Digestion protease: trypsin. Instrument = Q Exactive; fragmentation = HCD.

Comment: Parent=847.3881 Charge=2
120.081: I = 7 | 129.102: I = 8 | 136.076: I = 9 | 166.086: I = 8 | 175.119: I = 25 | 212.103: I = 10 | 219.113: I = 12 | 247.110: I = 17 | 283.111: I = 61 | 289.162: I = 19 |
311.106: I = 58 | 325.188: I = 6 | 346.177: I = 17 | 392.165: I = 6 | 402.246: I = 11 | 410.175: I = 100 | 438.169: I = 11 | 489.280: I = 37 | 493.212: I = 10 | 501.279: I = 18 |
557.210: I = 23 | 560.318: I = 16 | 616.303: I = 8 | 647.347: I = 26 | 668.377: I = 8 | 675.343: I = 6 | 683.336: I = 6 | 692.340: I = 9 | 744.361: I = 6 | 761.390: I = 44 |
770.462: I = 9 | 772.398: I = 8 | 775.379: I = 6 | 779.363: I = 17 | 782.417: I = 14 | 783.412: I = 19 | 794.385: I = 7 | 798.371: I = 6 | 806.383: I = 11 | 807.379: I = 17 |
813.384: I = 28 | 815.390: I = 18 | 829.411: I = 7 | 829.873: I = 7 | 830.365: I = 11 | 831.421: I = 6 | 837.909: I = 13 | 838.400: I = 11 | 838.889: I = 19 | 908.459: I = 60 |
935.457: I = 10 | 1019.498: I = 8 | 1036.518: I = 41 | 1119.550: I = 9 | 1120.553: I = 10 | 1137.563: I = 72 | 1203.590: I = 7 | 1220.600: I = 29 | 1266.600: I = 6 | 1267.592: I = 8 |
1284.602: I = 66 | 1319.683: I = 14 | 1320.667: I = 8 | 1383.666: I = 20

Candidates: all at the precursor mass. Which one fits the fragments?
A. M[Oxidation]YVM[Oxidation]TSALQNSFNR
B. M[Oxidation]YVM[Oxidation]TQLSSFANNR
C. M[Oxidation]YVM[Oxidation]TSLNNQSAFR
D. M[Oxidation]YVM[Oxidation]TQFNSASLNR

D, M[Oxidation]YVM[Oxidation]TQFNSASLNR. Matched b and y ion counts: 10 for A, 11 for B, 9 for C and 16 for D.

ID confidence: 99%
What each peak is:
175.119 → y(1)
289.162 → y(2)
402.246 → y(3)
489.280 → y(4)
560.318 → y(5)
647.347 → y(6)
761.390 → y(7)
908.459 → y(8)
1036.518 → y(9)
1137.563 → y(10)
1284.602 → y(11)
1383.666 → y(12)
692.340 → y(12)^2+
311.106 → b(2)
410.175 → b(3)
557.210 → b(4)
744.361 → y(7)-NH3
1019.498 → y(9)-NH3
1119.550 → y(10)-H2O
1220.600 → y(11)-CH4SO
1266.600 → y(11)-H2O
683.336 → y(12)-H2O^2+
247.110 → b(2)-CH4SO
346.177 → b(3)-CH4SO
392.165 → b(3)-H2O
493.212 → b(4)-CH4SO
283.111 → a(2)
815.390 → prec-CH4SO^2+
120.081 → immonium F
136.076 → immonium Y
1120.553 → y(10)-H2O isotope
1267.592 → y(11)-H2O isotope